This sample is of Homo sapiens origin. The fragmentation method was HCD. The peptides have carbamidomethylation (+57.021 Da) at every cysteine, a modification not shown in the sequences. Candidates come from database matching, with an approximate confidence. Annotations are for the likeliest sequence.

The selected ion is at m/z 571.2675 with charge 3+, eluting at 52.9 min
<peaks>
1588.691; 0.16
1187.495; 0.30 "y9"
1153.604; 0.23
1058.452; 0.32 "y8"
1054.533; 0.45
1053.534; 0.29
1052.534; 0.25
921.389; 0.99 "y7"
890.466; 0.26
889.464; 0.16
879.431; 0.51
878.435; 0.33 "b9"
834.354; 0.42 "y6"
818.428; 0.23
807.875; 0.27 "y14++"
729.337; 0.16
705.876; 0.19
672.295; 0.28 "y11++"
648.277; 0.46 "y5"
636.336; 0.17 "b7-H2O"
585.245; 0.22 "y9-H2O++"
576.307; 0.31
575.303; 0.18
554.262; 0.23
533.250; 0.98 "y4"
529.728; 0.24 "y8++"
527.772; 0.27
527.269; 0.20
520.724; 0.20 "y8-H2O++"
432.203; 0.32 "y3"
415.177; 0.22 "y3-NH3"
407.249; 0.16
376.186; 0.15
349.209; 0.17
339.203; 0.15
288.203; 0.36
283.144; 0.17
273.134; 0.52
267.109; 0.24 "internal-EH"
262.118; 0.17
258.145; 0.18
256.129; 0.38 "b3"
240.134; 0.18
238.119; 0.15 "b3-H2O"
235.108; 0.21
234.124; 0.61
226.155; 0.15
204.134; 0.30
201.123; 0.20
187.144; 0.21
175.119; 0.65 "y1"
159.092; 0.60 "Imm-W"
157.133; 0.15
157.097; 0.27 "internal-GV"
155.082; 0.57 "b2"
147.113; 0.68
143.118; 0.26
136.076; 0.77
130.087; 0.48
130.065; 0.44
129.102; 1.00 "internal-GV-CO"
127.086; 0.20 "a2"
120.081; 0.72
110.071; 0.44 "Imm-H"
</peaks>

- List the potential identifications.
  PGTLGVEHSWDTPCR
Probability correct: 99%
Close rivals: none